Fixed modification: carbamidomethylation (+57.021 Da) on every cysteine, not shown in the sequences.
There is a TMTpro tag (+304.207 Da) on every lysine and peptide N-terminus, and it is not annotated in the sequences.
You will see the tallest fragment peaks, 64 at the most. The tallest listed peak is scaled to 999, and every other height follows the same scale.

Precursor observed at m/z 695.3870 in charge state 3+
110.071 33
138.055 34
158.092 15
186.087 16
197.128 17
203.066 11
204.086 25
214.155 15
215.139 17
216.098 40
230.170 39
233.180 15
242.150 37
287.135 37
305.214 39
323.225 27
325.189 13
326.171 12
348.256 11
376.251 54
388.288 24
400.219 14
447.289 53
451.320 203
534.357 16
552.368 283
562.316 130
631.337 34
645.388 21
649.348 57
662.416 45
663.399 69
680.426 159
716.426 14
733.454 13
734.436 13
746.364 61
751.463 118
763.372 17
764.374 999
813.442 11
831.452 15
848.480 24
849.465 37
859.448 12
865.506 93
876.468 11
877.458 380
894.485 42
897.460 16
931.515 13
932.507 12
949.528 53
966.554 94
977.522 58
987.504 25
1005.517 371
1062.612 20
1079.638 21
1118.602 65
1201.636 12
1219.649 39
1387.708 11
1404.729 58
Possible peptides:
- AADSDLQITNAQTK - 99%
Modifications: only the fixed ones; Precursor mass error: -0.7 ppm; Intensity explained: 91%; Cleavages seen: 13 of 13; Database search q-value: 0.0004; Protein match: RB binding protein 6, ubiquitin ligase (Rbbp6, A0ABK0LEQ4); Residues: 41-54; Organism: Rattus norvegicus; Neutral mass: 2083.139 Da
Peak annotations:
158.092  internal-NA-CO
186.087  internal-NA
197.128  internal-IT-H2O
203.066  internal-DS
214.155  internal-LQ-CO
215.139  internal-IT
216.098  internal-TN
242.150  internal-LQ
287.135  internal-TNA
305.214  cleaved tag
348.256  a1+
376.251  b1+
400.219  internal-ITNA
447.289  b2+
451.320  y1+
534.357  y2-H2O+
552.368  y2+
562.316  b3+
631.337  b4-H2O+
649.348  b4+
662.416  y3-H2O+
663.399  y3-NH3+
680.426  y3+
733.454  y4-H2O+
734.436  y4-NH3+
746.364  b5-H2O+
751.463  y4+
764.374  b5+
848.480  y5-NH3+
849.465  a6+
859.448  b6-H2O+
865.506  y5+
877.458  b6+
949.528  y6-NH3+
966.554  y6+
977.522  a7+
987.504  b7-H2O+
1005.517  b7+
1062.612  y7-NH3+
1079.638  y7+
1118.602  b8+
1201.636  b9-H2O+
1219.649  b9+
1387.708  b11-NH3+
1404.729  b11+

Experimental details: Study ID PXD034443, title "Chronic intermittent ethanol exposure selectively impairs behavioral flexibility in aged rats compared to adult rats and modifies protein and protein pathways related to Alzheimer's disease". Sample source (organism): Rattus norvegicus. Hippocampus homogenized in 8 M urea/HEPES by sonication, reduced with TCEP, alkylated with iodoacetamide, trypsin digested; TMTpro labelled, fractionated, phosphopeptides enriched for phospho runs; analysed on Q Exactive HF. The peptides come from proteins digested with trypsin. Spectra from Q Exactive HF.